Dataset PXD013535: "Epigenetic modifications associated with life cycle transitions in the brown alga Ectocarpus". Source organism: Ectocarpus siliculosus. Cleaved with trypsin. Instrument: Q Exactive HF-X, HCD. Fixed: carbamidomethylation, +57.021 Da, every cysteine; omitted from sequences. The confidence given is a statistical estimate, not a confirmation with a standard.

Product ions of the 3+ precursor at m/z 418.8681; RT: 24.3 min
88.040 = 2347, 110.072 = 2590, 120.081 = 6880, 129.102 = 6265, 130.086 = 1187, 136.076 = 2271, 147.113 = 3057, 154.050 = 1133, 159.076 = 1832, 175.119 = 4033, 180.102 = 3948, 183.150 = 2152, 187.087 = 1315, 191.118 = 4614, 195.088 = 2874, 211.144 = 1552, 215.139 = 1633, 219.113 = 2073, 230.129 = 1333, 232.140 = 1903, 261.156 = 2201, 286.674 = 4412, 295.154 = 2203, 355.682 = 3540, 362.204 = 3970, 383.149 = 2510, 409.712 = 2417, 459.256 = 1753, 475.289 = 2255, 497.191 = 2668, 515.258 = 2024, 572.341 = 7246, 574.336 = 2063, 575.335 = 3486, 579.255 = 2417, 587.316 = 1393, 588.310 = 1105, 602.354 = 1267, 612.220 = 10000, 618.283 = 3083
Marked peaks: imm D (88.040), imm H (110.072), y1-18 (129.102), y1-17 (130.086), y1 (147.113), b2 (195.088), y2 (261.156), y5^2 (286.674), y3 (362.204), b4 (383.149), y4 (475.289), b5 (497.191), y5 (572.341), b6 (612.220)
Proposed peptides:
1) HGGMNDAPLTNK - almost certain
Modifications: none
Calculated mass: 1253.5823 Da
Precursor error: +0.2 ppm
Share of listed intensity explained: 46%
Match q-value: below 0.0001
Order not shown by the fragments: H1-G2, G3-M4